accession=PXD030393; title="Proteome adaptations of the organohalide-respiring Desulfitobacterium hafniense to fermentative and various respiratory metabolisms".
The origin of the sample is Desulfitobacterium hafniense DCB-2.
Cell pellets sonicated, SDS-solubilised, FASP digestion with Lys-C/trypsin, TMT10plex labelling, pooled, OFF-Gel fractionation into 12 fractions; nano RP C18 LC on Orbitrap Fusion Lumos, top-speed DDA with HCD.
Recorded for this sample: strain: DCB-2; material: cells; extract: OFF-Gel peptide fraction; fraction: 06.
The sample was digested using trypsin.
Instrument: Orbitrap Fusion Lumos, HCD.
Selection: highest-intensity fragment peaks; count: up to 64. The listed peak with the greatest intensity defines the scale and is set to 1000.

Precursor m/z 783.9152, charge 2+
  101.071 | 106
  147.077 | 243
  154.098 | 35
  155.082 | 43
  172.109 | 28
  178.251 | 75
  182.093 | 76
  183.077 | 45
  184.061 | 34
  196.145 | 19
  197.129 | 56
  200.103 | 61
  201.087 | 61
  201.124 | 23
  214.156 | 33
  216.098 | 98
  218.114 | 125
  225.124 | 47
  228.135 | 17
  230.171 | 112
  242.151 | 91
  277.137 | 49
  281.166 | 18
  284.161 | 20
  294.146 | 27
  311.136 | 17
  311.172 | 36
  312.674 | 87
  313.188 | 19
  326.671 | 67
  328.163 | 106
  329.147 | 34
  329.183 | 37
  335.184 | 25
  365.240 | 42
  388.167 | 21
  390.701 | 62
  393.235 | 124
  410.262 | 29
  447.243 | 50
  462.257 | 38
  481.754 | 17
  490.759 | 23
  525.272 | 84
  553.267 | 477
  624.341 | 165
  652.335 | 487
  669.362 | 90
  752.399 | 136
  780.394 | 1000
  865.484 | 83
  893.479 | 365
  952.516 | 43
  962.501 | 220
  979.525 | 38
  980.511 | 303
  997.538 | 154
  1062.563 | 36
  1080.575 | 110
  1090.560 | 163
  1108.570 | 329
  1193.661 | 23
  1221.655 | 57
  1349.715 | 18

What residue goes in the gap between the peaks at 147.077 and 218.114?
Spacing 71.037 -> alanine (A), residue mass 71.037.

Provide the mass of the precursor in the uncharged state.
The neutral mass is 1565.816 Da, from (m/z − 1.00728) × 2.

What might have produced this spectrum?
[TMT6plex]-YC[Carbamidomethyl]VQLSQIQAQ
Est. probability: 0.99

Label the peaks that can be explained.
780.394 = b4+, 652.335 = b3+, 553.267 = b2+, 893.479 = b5+, 1108.570 = b7+, 980.511 = b6+, 147.077 = y1+, 962.501 = b6-H2O+, 624.341 = a3+, 1090.560 = b7-H2O+, 997.538 = y9-NH3+, 752.399 = a4+, 218.114 = y2+, 393.235 = b1+, 230.171 = cleaved tag, 1080.575 = a7+, 101.071 = imm(Q), 328.163 = y3-H2O+, 216.098 = SQ internal, 242.151 = QL internal, 525.272 = a2+, 865.484 = a5+, 201.087 = y2-NH3+, 200.103 = y2-H2O+, 1221.655 = b8+, 952.516 = a6+, 365.240 = a1+, 329.183 = QLS internal, 311.172 = QLS-H2O internal, 329.147 = y3-NH3+, 214.156 = QL-CO internal, 201.124 = LS internal, 1193.661 = a8+, 388.167 = C[Carbamidomethyl]VQ internal, 313.188 = IQA internal, 1349.715 = b9+, 228.135 = VQ internal